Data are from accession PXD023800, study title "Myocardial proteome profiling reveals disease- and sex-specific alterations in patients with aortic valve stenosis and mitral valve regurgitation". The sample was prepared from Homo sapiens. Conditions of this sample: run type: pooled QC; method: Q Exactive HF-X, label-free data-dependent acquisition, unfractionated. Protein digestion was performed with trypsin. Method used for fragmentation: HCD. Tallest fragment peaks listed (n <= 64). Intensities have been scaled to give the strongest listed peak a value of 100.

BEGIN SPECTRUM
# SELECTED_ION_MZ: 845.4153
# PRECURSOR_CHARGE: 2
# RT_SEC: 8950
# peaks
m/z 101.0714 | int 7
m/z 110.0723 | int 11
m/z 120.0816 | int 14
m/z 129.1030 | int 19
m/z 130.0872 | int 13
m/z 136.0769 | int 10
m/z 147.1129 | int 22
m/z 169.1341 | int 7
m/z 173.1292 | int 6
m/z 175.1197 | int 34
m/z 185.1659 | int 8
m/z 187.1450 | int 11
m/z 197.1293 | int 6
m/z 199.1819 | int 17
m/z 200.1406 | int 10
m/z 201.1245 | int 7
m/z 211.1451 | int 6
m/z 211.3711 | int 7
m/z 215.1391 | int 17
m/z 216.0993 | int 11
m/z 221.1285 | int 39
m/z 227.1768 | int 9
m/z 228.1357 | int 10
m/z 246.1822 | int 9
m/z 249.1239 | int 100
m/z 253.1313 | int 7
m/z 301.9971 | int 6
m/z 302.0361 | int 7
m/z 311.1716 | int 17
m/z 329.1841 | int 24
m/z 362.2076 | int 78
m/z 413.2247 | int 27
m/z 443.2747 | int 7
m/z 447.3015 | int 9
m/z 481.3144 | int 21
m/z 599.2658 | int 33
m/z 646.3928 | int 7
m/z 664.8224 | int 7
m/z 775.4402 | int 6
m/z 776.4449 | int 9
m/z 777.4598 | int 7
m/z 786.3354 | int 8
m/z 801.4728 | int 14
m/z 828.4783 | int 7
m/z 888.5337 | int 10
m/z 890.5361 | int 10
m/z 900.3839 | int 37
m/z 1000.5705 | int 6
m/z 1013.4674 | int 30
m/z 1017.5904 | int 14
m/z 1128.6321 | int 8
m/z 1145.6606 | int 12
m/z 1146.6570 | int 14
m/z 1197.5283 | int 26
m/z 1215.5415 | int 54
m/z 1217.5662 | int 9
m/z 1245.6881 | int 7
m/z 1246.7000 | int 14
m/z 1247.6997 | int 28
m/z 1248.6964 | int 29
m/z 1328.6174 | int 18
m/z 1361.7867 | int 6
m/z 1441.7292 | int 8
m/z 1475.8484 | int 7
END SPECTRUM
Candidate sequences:
1. TFLIW(+15.99)INEEDHTR (0.90)
Mods: oxidation on W5
Molecular formula: C76H112N20O24
Theoretical neutral mass: 1688.8158 Da
Mass error: +0.1 ppm
Bonds covered: 8 of 12
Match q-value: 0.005
Organism: Homo sapiens
Neutral mass: 1688.816 Da
Interpreted peaks: immonium H at 110.0723 | immonium F at 120.0816 | y1 at 175.1197 | internal LI-CO at 199.1819 | internal IN-CO at 200.1406 | a2 at 221.1285 | internal LI at 227.1768 | internal IN at 228.1357 | b2 at 249.1239 | b3 at 362.2076 | y3 at 413.2247 | y9-H2O++ at 599.2658 | y10++ at 664.8224 | y6 at 786.3354 | y7 at 900.3839 | y8 at 1013.4674 | y9-H2O at 1197.5283 | y9 at 1215.5415 | y10 at 1328.6174